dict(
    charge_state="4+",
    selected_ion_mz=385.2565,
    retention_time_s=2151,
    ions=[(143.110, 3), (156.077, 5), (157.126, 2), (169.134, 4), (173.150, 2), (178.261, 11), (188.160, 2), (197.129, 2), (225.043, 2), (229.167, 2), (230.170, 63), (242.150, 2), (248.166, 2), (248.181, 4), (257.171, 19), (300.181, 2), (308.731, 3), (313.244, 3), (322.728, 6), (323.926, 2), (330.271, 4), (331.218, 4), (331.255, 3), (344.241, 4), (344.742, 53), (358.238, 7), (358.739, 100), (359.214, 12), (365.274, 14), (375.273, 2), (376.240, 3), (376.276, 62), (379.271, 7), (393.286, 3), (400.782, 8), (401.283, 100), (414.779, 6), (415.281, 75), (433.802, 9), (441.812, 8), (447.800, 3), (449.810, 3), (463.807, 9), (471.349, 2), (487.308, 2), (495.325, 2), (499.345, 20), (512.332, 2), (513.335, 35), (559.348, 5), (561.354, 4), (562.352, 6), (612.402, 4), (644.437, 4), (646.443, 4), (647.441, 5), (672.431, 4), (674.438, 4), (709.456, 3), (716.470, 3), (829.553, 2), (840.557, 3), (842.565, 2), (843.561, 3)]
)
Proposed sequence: [TMT6plex]-EK[TMT6plex]IPVHK[TMT6plex]
How sure: 70%
Competing matches: [TMT6plex]-EK[TMT6plex]LPVHK[TMT6plex] (prob. 30%)
The sequence fits with Ile and with Leu.
Observed mass: 1536.997 Da
Fragment annotation, assuming the first: internal-PV-CO 169.134, internal-PV 197.129, intact tag 230.170, y2²⁺ 257.171, a1 331.218, b2²⁺ 358.739, b1 359.214, y1 376.276, b3²⁺ 415.281, b4²⁺ 463.807, internal-K[TMT6plex]I 471.349, y2-H2O 495.325, y2 513.335, y3 612.402, y4 709.456, b2 716.470, b3 829.553

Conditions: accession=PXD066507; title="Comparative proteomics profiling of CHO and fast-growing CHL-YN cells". Taxonomy: Cricetulus griseus. The peptides result from digestion with trypsin. Instrument and fragmentation method: Orbitrap Fusion Lumos, HCD.